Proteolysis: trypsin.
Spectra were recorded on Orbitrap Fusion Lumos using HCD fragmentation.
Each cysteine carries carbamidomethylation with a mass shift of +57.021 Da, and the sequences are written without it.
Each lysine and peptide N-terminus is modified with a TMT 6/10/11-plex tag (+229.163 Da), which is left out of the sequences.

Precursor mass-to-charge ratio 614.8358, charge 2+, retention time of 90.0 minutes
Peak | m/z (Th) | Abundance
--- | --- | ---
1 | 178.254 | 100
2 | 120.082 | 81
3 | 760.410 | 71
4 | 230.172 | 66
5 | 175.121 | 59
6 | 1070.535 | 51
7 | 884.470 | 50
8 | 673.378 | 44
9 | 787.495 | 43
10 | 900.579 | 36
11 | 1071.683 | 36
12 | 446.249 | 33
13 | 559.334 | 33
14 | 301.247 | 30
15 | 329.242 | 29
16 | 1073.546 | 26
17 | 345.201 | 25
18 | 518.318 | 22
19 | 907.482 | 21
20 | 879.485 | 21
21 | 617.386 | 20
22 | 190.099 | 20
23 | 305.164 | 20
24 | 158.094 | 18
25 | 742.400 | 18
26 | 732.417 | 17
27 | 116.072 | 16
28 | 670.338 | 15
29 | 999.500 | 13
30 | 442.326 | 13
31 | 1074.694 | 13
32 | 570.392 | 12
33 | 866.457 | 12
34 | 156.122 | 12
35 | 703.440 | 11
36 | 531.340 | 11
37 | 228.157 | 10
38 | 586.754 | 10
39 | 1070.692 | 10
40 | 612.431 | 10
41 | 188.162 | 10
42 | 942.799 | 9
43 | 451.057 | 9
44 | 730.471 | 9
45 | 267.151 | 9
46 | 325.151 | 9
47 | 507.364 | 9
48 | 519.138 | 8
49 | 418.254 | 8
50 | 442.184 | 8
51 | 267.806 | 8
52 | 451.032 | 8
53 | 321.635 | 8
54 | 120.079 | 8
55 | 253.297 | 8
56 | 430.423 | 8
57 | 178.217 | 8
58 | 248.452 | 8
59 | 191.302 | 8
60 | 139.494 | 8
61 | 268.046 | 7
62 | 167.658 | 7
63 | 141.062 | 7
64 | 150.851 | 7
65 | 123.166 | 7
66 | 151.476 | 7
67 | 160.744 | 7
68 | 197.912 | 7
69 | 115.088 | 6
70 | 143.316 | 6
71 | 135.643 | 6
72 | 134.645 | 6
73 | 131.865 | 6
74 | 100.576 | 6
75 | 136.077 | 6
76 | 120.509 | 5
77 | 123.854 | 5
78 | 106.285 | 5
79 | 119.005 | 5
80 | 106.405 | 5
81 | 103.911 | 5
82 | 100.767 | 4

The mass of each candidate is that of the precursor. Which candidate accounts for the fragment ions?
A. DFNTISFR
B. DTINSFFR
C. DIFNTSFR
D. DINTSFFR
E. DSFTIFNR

Candidate B. Counting the matched b and y ions gives 4 for A, 9 for B, 4 for C, 6 for D and 3 for E.

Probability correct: 0.99
Interpreted peaks: 175.121 -> y1; 670.338 -> y5; 884.470 -> y7; 345.201 -> b1; 446.249 -> b2; 559.334 -> b3; 673.378 -> b4; 760.410 -> b5; 907.482 -> b6; 158.094 -> y1-NH3; 305.164 -> y2-NH3; 866.457 -> y7-H2O; 742.400 -> b5-H2O; 418.254 -> a2; 531.340 -> a3; 732.417 -> a5; 879.485 -> a6; 120.082 -> F immonium; 230.172 -> cleaved tag